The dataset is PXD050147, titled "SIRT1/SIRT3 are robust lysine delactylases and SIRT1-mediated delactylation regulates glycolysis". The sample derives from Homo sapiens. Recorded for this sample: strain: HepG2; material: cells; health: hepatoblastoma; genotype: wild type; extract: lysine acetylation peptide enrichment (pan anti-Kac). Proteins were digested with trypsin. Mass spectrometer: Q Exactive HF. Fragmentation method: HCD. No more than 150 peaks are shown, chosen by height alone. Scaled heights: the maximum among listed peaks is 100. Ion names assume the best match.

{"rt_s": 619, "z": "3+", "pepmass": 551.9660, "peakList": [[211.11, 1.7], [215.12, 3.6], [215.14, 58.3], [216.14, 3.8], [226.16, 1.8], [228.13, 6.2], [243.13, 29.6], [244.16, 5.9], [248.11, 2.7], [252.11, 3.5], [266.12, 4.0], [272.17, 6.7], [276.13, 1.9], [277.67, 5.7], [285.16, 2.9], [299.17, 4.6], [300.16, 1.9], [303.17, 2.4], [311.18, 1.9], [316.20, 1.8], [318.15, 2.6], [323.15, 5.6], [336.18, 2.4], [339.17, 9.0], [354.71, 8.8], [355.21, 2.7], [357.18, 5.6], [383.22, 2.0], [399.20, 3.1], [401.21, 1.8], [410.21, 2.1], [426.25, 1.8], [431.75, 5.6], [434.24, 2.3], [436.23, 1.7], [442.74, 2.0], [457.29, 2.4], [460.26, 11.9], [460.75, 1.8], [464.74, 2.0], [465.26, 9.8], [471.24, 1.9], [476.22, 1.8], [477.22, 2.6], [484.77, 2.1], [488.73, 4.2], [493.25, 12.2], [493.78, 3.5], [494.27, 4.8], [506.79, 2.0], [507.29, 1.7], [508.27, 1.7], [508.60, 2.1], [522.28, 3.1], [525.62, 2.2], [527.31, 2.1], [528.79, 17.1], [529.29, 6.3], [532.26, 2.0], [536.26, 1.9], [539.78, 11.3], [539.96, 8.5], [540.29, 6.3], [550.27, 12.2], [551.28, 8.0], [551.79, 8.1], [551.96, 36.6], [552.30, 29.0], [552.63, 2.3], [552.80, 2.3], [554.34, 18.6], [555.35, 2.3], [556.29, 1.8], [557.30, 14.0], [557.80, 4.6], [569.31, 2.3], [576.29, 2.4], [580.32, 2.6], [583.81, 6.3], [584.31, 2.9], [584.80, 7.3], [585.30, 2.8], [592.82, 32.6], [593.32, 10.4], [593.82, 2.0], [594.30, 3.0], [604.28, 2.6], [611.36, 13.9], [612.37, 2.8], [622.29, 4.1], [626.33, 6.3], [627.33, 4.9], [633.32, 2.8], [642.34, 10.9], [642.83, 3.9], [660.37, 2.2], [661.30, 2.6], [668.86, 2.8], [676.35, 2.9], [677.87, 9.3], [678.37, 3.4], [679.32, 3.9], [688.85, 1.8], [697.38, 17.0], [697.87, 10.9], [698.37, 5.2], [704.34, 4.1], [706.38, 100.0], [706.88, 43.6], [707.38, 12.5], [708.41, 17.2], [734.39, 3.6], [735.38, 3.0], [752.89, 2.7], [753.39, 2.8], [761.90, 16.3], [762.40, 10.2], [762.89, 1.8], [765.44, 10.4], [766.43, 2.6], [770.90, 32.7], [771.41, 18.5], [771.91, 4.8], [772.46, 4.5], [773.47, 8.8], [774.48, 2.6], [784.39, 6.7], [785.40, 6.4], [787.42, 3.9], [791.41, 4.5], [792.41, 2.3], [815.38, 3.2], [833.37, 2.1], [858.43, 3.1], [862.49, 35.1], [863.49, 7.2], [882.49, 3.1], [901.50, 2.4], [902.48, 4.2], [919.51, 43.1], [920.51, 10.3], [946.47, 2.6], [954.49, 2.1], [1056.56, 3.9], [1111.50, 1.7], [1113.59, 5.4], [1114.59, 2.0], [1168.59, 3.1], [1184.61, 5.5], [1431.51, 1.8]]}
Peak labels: y2 +PK 244.16, y4 +GR 457.29, y5 +P 554.34, y5^2 277.67, y6 +G 611.36, y7 +P 708.41, y7^2 354.71, y8 +G 765.44, y8^2 383.22, y9 +P 862.49, y9^2 431.75, y10 +G 919.51, y10^2 460.26, y11 +H 1056.56, y11^2 528.79, y12 +G 1113.59, y12^2 557.30, y13^2 +A 592.82, y14^2 +K[Acetyl] 677.87, y15^2 +G 706.38, y16^2 +E 770.90, b2 +LE 243.13, b3 +G 300.16, b7 735.38, b8 +G 792.41, b10 +PG 946.47, y2-H2O 226.16, y10-NH3 902.48, y16-H2O^2 761.90, b9-H2O^2 436.23, a2 215.14, a7 707.38, precursor^3 551.96, int GK[Acetyl] 228.13, int GHG 252.11, int AGH 266.12, int GK[Acetyl]A 299.17, int AGHG 323.15, int EGK[Acetyl]-H2O 339.17, int EGK[Acetyl] 357.18, int PGPGR 465.26, a2 isotope 216.14, y7^2 isotope 355.21, y11^2 isotope 529.29, precursor^3 isotope 552.30, precursor^3 2nd isotope 552.63, y5 isotope 555.35, y12^2 isotope 557.80, y13^2 isotope 593.32, y13^2 2nd isotope 593.82, y6 isotope 612.37, y14^2 isotope 678.37, y15^2 isotope 706.88, y16-H2O^2 isotope 762.40, y16^2 isotope 771.41, y16^2 2nd isotope 771.91, y9 isotope 863.49, y10 isotope 920.51, y12 isotope 1114.59
Peptide: LEGK[Acetyl]AGHGPGPGPGRPK, probability 0.99
Formula: C72H116N24O21
Cleavages seen: 14 of 16
Taxon: Homo sapiens
Observed mass: 1652.876 Da
Order not fixed by the main ion series: G14-R15, P16-K17